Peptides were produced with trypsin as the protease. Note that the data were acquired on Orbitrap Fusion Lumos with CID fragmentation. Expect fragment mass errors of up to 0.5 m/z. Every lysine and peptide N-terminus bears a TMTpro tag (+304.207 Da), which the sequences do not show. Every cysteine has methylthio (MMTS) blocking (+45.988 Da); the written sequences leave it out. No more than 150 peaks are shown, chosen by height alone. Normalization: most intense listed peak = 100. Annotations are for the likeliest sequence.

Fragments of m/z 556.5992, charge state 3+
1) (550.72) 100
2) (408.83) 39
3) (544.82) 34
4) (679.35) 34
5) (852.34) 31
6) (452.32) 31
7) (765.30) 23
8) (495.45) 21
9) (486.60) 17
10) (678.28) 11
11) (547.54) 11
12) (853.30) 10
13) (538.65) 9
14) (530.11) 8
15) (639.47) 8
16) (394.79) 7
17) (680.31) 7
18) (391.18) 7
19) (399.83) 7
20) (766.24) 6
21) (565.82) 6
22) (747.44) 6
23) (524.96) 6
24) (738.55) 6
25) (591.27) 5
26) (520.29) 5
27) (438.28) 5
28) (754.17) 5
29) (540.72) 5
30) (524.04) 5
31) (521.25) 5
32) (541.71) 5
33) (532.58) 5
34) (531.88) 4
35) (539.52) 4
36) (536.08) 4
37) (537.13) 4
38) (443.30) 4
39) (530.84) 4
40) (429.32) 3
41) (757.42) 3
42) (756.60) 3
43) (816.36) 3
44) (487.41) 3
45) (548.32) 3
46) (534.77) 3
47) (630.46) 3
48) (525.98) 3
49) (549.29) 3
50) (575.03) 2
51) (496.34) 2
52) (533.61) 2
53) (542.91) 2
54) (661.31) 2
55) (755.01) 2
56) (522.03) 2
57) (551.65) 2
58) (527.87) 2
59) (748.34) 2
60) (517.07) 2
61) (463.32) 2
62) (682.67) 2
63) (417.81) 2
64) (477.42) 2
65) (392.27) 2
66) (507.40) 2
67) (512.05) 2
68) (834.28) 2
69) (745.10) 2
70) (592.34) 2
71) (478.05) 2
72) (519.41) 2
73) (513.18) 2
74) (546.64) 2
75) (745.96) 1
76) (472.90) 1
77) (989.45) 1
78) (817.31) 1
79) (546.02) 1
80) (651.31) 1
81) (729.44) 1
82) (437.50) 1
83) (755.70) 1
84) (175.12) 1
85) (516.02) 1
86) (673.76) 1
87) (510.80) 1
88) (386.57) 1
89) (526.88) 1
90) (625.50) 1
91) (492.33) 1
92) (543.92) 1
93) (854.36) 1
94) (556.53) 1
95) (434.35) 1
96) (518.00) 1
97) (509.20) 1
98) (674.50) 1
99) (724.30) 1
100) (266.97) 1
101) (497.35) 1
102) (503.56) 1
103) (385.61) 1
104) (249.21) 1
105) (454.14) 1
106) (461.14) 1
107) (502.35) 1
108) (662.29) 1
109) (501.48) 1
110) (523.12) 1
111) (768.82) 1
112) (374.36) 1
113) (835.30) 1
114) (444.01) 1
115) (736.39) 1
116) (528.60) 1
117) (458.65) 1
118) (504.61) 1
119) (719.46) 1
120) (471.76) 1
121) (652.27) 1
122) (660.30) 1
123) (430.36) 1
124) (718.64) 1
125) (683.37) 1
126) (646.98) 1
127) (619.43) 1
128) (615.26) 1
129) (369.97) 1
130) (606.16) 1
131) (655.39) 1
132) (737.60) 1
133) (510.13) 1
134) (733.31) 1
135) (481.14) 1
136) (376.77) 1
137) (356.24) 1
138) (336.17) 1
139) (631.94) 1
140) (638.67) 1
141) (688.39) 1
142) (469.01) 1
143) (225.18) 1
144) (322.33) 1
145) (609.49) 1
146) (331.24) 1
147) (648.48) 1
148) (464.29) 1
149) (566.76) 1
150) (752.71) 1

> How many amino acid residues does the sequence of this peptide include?
13 residues.

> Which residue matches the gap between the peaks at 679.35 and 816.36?
The peaks are 137.01 apart, matching histidine (H) with residue mass 137.06.

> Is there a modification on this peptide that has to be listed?
No, there is none to report.

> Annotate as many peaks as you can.
  391.18 y(3) +SER
  520.29 y(4) +E
  591.27 y(5) +A
  678.28 y(6) +S
  765.30 y(7) +S
  852.34 y(8) +S
  495.45 y(9)^2+ +H
  679.35 b(4)
  816.36 b(5) +H
  408.83 b(5)^2+
  452.32 b(6)^2+ +S
  639.47 b(10)^2+
  530.11 b(8)-18^2+
  550.72 parent-18^3+
  592.34 y(5) iso1
  680.31 b(4) iso1
  766.24 y(7) iso1
  817.31 b(5) iso1
  853.30 y(8) iso1

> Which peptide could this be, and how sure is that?
SASEHSSSAESER
Confidence in the match: 0.99